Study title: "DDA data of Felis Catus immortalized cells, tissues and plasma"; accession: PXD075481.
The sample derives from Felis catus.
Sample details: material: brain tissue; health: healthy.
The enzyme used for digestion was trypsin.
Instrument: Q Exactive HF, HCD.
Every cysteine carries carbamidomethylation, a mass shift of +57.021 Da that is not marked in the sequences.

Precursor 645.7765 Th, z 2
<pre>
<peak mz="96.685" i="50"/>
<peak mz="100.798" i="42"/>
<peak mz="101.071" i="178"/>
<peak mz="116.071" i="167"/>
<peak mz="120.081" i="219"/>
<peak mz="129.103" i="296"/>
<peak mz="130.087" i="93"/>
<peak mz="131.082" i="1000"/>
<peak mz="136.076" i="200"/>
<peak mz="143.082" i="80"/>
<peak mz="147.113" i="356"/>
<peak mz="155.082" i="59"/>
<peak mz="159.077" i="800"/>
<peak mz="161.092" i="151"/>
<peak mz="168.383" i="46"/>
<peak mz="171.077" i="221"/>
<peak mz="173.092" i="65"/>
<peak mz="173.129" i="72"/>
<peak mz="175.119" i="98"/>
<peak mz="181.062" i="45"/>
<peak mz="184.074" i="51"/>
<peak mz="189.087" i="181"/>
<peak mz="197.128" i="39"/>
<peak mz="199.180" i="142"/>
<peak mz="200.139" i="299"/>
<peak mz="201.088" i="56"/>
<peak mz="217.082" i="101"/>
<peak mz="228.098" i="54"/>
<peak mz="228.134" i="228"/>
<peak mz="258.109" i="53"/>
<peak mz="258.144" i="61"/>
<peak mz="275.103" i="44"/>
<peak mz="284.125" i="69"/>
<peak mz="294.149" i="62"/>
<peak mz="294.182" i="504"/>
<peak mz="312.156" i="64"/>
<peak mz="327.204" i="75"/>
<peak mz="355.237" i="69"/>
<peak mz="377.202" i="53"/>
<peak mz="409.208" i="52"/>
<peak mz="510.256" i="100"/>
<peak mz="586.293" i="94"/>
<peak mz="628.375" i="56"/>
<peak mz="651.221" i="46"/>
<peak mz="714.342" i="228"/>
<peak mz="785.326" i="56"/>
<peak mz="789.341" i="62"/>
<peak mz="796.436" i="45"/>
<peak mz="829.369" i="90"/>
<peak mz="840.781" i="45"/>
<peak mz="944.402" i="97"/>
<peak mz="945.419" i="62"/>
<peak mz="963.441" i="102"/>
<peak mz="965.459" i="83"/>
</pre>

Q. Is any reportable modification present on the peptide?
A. The answer is no.

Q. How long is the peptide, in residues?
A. The peptide is 12 residues long.

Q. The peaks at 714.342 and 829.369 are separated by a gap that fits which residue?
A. Here the gap is 115.027, a match for aspartate (D) with its residue mass of 115.027.

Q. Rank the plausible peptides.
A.
* SASTDDGFTDFK - 99%

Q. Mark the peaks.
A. 131.082: a2; 159.077: b2; 294.182: y2; 147.113: y1; 129.103: y1-H2O; 714.342: y6; 171.077: internal-ST-H2O; 120.081: F immonium; 189.087: internal-ST; 161.092: internal-ST-CO; 217.082: internal-TD; 510.256: y4; 944.402: y8; 130.087: y1-NH3; 829.369: y7; 228.098: b3-H2O; 409.208: y3

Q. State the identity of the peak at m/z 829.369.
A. Peak m/z 829.369 -> y7: the last 7 residues (DGFTDFK), charge 1+.

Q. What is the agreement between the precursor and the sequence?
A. Expected m/z 645.7779; deviation -2.1 ppm.

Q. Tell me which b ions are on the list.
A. b2.